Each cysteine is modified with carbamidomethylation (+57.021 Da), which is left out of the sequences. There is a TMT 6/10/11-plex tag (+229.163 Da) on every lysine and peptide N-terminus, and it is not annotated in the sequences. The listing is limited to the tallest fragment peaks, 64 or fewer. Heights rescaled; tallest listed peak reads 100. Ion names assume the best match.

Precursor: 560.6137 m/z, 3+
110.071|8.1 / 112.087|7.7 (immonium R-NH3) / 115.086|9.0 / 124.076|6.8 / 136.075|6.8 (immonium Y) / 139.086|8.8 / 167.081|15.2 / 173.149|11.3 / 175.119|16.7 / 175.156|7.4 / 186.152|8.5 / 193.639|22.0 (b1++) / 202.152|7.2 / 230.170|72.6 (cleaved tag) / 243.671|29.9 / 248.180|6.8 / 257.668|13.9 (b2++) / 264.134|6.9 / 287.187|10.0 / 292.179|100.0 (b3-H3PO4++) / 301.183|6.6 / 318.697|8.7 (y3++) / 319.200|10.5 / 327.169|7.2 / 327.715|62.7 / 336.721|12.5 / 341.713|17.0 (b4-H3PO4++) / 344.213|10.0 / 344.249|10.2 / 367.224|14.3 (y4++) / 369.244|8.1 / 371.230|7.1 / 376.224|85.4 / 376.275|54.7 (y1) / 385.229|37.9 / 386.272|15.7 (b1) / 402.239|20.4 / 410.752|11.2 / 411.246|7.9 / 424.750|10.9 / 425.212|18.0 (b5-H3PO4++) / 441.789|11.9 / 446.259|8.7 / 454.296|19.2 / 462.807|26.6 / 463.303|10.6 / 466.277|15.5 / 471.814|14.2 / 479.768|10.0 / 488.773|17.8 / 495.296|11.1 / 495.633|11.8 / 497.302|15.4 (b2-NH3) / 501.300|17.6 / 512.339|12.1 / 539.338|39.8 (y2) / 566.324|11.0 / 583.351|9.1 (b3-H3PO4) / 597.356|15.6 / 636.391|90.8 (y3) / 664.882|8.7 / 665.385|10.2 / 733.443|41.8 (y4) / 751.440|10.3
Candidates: {"RQS(+79.97)VS(+79.97)PPYK": 0.99}
Mods: phosphorylation on S3 and phosphorylation on S5 | Molecular formula: C63[13C]8H118N16[15N]2O24P2 | Monoisotopic mass: 1678.8251 Da | Bonds covered: 6 of 8 | From protein: Cyclin-dependent kinase 12 (CDK12, Q9NYV4) | Residues: 272-280 | Residues whose order the peaks leave open: S3-S5

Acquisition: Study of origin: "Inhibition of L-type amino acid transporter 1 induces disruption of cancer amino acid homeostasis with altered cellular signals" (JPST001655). Biological source: Homo sapiens. Sample details: material: biliary tract cancer cells; strain: KKU-100; time: 15 min; extract: Fe(III)-IMAC phosphopeptide enrichment. Cleaved with trypsin. The experiment used Q Exactive as its mass spectrometer.